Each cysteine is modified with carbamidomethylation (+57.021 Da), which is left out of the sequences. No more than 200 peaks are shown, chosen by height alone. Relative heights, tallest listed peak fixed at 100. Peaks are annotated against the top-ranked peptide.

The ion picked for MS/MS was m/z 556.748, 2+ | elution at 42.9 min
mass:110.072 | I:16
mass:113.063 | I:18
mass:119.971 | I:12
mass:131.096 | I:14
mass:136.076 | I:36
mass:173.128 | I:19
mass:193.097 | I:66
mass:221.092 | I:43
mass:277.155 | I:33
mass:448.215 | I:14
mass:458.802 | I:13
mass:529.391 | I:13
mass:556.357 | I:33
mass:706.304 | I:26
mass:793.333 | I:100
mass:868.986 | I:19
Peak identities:
immonium Y: 136.076
a2: 193.097
b2: 221.092
y4: 448.215
y6: 706.304
y7: 793.333
Best candidate: GYVSEEESGR
Probability: 90%
Alternatives: none in contention
PTMs: none; Elemental formula: C45H69N13O20; Calculated mass: 1111.4782 Da; Intensity explained: 60%; Backbone bonds with an ion: 4 of 9; Species: Physcomitrium patens

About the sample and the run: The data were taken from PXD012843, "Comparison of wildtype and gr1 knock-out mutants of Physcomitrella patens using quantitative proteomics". Organism: Physcomitrium patens. Experimental condition: material: protonema; treatment: high light; time: 1 h; mixed genotypes: wild type background (plastid roGFP2 sensor line) and gr1 knockout. Protein cleavage by trypsin. The instrument was Q Exactive, and the fragmentation method was HCD.